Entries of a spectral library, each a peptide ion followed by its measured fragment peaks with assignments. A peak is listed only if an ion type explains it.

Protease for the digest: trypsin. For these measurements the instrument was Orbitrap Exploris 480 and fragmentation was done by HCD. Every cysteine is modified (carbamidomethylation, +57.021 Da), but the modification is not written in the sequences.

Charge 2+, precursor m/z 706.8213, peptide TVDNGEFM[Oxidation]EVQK
120.081 | 1 <imm F>
129.102 | 9 <y1-H2O>
130.086 | 4 <y1-NH3>
147.113 | 7 <y1>
173.129 | 100 <a2>
183.113 | 2 <b2-H2O>
201.123 | 19 <b2>
202.082 | 2 <internal DN-CO>
215.102 | 1 <internal VD>
228.134 | 1 <internal VQ>
230.077 | 3 <internal DN>
257.161 | 3 <y2-H2O>
258.144 | 6 <y2-NH3>
275.171 | 6 <y2>
277.085 | 2 <internal M[Oxidation]E>
287.099 | 2 <internal DNG>
295.110 | 1 <internal FM[Oxidation]>
298.140 | 1 <b3-H2O>
316.150 | 5 <b3>
374.239 | 5 <y3>
376.153 | 2 <internal M[Oxidation]EV>
424.153 | 3 <internal EFM[Oxidation]>
470.190 | 2 <b5-NH3>
523.220 | 2 <internal FM[Oxidation]EV>
586.321 | 2 <y5-CH4SO>
650.317 | 7 <y5>
733.387 | 5 <y6-CH4SO>
797.387 | 12 <y6>
862.433 | 2 <y7-CH4SO>
919.455 | 5 <y8-CH4SO>
926.432 | 4 <y7>
983.451 | 9 <y8>
1033.493 | 5 <y9-CH4SO>
1080.459 | 1 <y9-NH3>
1097.493 | 6 <y9>
1148.521 | 15 <y10-CH4SO>
1195.495 | 6 <y10-NH3>
1212.520 | 18 <y10>
How sure: very strong

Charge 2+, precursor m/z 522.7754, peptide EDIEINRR
175.119 | 40 <y1>
227.067 | 7 <b2-H2O>
245.077 | 15 <b2>
279.677 | 16 <y4^2>
340.150 | 4 <b3-H2O>
344.198 | 4 <y5^2>
400.740 | 100 <y6^2>
428.236 | 12 <y3-NH3>
458.255 | 14 <y7^2>
513.776 | 44 <p-H2O^2>
541.321 | 16 <y4-NH3>
558.348 | 5 <y4>
670.366 | 25 <y5-NH3>
687.385 | 6 <y5>
783.451 | 6 <y6-NH3>
870.437 | 6 <b7>
898.470 | 5 <y7-NH3>
How sure: very strong

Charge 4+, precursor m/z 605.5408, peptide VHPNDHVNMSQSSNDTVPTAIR
171.113 | 2 <internal PT-CO>
175.119 | 11 <y1>
199.107 | 2 <internal PT>
209.140 | 9 <a2>
230.078 | 2 <internal ND>
237.134 | 47 <b2>
252.134 | 2 <internal PTA-H2O>
270.144 | 4 <internal PTA>
279.174 | 27 <y5^2>
359.240 | 5 <y3>
457.217 | 6 <b8^2>
460.287 | 11 <y4>
464.188 | 2 <internal HPND>
522.741 | 3 <b9^2>
539.331 | 4 <y5-H2O>
540.317 | 5 <y5-NH3>
557.341 | 100 <y5>
557.747 | 3 <b10-NH3^2>
563.257 | 6 <b5>
566.257 | 3 <b10^2>
621.275 | 3 <b11-H2O^2>
630.279 | 4 <b11^2>
656.407 | 7 <y6>
664.794 | 4 <b12-H2O^2>
673.798 | 4 <b12^2>
700.309 | 4 <b6>
708.310 | 3 <b13-H2O^2>
757.458 | 4 <y7>
799.381 | 3 <b7>
831.853 | 3 <b15^2>
872.483 | 2 <y8>
873.866 | 3 <b16-NH3^2>
913.424 | 2 <b8>
1044.463 | 2 <b9>
How sure: very strong